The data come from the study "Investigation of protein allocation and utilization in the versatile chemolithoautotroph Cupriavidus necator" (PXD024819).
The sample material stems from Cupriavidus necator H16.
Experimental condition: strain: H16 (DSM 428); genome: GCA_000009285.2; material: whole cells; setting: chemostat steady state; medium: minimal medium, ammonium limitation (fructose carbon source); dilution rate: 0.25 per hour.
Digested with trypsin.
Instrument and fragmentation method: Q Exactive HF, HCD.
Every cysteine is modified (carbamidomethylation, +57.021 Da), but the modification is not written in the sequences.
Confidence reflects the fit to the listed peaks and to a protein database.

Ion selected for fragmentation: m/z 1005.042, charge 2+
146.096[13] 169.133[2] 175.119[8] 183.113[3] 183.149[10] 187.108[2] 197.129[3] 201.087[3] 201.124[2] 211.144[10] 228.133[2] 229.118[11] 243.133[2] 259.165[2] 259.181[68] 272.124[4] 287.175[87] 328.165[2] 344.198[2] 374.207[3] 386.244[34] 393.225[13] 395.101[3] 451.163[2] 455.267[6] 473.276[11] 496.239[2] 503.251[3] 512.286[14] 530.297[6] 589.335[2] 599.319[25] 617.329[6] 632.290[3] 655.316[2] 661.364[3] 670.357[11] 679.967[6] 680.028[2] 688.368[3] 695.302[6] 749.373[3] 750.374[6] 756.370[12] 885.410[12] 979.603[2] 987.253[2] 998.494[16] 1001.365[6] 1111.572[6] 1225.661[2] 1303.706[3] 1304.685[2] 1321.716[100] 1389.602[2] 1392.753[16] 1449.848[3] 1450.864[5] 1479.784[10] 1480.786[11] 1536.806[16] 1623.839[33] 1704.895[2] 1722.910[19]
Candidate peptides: {"[Delta:H(2)C(2)]-LFVSGSAPLLLETFDAFR": 0.80}
Precursor neutral mass: 2008.069 Da
What each peak is: 175.119 y1+ | 183.149 int. PL-CO | 187.108 int. VS | 211.144 int. PL | 243.133 int. LE | 259.181 a2+ | 287.175 b2+ | 386.244 b3+ | 393.225 y3+ | 455.267 b4-H2O+ | 473.276 b4+ | 512.286 b5-H2O+ | 530.297 b5+ | 589.335 a6+ | 599.319 b6-H2O+ | 617.329 b6+ | 655.316 y5+ | 661.364 y11++ | 670.357 b7-H2O+ | 688.368 b7+ | 756.370 y6+ | 885.410 y7+ | 998.494 y8+ | 1111.572 y9+ | 1303.706 y11-H2O+ | 1304.685 y11-NH3+ | 1321.716 y11+ | 1392.753 y12+ | 1479.784 y13+ | 1480.786 y13+ isotope | 1536.806 y14+ | 1623.839 y15+ | 1704.895 y16-H2O+ | 1722.910 y16+